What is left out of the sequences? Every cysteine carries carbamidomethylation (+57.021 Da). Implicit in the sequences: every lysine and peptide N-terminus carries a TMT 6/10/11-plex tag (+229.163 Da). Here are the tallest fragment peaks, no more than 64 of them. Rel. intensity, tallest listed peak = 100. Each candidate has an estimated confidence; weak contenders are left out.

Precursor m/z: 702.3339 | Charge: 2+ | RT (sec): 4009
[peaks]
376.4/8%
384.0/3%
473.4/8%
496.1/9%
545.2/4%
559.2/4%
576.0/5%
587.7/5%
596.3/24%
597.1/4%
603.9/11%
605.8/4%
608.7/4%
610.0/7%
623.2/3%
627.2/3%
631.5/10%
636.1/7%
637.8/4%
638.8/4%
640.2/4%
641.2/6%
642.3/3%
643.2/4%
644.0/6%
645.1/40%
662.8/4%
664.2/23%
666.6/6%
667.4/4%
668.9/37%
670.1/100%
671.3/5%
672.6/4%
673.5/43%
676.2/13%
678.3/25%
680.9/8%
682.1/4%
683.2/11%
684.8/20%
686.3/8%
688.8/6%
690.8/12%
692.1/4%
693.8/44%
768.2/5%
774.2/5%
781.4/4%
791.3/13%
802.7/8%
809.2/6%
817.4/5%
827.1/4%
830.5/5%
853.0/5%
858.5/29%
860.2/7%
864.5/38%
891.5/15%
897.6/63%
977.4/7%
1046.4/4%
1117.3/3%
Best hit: unknown

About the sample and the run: Origin (species): Homo sapiens. Recorded for this sample: strain: HEK293T; material: cells; extract: phosphopeptide enrichment (Fe-NTA); fraction: 5. The peptides result from digestion with trypsin. Spectra from Orbitrap Fusion Lumos, fragmentation method CID. Fragments were measured at unit resolution, so match them within 0.5 m/z.